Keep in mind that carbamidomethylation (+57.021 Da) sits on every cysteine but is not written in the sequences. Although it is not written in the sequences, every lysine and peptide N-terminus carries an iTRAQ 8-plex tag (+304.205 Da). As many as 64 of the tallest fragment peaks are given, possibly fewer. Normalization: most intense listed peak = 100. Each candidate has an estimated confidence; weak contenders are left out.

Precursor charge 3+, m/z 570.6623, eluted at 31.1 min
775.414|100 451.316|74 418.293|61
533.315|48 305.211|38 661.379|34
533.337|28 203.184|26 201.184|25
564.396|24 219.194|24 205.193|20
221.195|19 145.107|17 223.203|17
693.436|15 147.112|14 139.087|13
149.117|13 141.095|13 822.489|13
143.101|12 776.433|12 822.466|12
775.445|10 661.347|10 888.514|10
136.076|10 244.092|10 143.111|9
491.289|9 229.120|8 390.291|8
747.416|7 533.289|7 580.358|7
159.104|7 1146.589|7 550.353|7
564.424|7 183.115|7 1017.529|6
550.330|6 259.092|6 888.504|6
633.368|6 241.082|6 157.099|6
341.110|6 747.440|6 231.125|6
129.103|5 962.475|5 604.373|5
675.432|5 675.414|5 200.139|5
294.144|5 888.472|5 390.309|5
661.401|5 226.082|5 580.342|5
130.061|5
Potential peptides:
  IDQNIEELK, probability 99%
Modifications: only the fixed ones | Chemical formula: C61[13C]14H128N18[15N]2O24 | Monoisotopic mass: 1708.9821 Da | Precursor mass error: -9.9 ppm | Explained intensity: 50% | Bonds covered: 8 of 8 | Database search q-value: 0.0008 | Neutral mass: 1708.965 Da | Order not shown by the fragments: none
Explained peaks: 775.414 = b4, 451.316 = y1, 418.293 = b1, 533.315 = b2, 305.211 = tag ion, 661.379 = b3, 564.396 = y2, 693.436 = y3, 822.489 = y4, 888.514 = b5, 244.092 = DQ internal, 1146.589 = b7, 1017.529 = b6, 259.092 = EE internal, 241.082 = EE-H2O internal, 675.432 = y3-H2O, 390.309 = a1, 580.342 = y7-H2O++

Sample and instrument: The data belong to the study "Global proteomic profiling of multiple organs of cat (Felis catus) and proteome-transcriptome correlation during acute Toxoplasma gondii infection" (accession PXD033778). Origin (species): Felis catus. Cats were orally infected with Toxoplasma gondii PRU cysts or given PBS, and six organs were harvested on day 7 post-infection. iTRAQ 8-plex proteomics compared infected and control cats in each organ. Sample details: time: 7 days post-infection. The digestion used trypsin. The peptides were measured on TripleTOF 5600.